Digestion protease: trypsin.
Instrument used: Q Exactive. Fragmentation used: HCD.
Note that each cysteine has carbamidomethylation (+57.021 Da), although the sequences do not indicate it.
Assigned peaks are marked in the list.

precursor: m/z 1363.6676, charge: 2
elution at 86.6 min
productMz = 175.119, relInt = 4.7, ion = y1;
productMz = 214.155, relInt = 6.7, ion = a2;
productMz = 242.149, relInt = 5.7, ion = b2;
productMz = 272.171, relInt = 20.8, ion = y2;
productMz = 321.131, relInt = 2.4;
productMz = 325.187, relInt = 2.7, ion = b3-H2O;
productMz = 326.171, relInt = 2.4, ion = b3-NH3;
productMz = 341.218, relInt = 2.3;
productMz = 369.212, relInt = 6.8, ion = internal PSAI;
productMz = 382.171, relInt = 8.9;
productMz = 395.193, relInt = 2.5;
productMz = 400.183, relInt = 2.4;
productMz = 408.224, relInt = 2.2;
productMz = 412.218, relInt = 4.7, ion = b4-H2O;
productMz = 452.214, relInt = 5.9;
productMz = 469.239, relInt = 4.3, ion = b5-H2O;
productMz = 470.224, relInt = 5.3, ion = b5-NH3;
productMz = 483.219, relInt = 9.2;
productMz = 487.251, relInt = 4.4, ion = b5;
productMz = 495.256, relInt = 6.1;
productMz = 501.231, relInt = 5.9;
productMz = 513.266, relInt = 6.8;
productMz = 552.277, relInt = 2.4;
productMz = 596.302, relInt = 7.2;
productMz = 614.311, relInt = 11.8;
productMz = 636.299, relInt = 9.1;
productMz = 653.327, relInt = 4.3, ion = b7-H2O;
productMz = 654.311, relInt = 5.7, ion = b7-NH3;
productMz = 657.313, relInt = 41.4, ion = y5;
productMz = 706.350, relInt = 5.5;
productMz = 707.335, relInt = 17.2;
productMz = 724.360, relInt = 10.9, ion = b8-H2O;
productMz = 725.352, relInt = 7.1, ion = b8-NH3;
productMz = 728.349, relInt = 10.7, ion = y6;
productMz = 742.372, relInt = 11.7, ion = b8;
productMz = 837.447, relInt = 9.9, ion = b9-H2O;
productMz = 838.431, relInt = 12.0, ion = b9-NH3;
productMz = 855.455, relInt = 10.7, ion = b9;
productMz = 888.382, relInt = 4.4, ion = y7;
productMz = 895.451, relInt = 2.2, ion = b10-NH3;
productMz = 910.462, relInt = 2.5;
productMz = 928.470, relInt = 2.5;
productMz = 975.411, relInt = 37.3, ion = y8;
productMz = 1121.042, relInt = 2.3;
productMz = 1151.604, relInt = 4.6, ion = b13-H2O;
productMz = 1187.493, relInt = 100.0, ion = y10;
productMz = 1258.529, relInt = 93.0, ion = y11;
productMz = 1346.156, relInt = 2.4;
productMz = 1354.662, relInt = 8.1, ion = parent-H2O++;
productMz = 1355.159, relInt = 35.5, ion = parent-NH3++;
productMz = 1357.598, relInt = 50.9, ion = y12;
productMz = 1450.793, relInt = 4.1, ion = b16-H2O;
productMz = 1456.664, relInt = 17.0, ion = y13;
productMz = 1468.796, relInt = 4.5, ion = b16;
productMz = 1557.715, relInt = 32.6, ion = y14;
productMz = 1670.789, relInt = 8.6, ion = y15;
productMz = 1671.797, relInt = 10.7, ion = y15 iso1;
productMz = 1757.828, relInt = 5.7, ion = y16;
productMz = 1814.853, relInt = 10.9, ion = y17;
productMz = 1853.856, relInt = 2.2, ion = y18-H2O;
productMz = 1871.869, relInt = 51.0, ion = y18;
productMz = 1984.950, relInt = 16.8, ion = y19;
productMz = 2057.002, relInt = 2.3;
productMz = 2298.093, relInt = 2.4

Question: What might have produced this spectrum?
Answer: QITSGPSAIGGSITVVAPDSCAPCQPR
Conf.: confident, 99%

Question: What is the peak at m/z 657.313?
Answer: You are looking at y5 at m/z 657.313, which corresponds to the last 5 residues (PCQPR), charge 1+.

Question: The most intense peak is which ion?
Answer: m/z 1187.493: y10, the last 10 residues (PDSCAPCQPR), charge 1+.

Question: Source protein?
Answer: Keratin, type II cuticular Hb5 (KRT85, P78386), residues 466 to 492.

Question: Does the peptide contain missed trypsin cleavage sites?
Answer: Missed cleavages: none.